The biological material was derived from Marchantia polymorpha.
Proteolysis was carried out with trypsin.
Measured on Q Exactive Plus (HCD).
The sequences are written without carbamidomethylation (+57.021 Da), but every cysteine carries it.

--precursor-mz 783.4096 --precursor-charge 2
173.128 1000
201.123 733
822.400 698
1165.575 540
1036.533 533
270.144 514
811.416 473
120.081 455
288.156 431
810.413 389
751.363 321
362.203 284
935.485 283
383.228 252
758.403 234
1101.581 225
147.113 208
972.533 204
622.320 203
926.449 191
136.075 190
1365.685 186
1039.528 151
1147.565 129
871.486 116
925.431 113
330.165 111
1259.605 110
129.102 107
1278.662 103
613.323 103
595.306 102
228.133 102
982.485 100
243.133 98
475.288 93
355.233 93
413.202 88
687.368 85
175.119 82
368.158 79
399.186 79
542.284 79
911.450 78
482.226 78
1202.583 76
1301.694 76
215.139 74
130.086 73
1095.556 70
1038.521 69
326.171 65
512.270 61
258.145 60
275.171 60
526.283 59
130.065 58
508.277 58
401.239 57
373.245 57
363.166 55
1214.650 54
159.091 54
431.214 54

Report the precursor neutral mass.
In daltons, 1564.805, from (m/z − 1.00728) × 2.

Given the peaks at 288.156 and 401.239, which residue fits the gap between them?
Between the peaks lies a gap of 113.083, matching leucine or isoleucine (L/I), for which the residue mass is 113.084.

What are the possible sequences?
SLSIETLAEM[+15.9949]LSQK
Assignment confidence: secure, 99%

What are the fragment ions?
mz,ion
129.102,y1-H2O
130.086,y1-NH3
147.113,y1
173.128,a2
201.123,b2
215.139,TL internal
243.133,IE internal
258.145,y2-NH3
270.144,b3-H2O
275.171,y2
288.156,b3
330.165,SIE internal
362.203,y3
373.245,a4
383.228,b4-H2O
401.239,b4
431.214,SIET internal
475.288,y4
512.270,b5-H2O
613.323,b6-H2O
622.320,y5
687.368,y6-CH4SO
751.363,y6
758.403,y7-CH4SO
822.400,y7
871.486,y8-CH4SO
935.485,y8
972.533,y9-CH4SO
1036.533,y9
1101.581,y10-CH4SO
1147.565,y10-H2O
1165.575,y10
1278.662,y11
1301.694,y12-CH4SO
1365.685,y12

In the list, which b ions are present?
b2, b3 and b4.

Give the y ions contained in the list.
y1, y2, y3, y4, y5, y6, y7, y8, y9, y10, y11 and y12.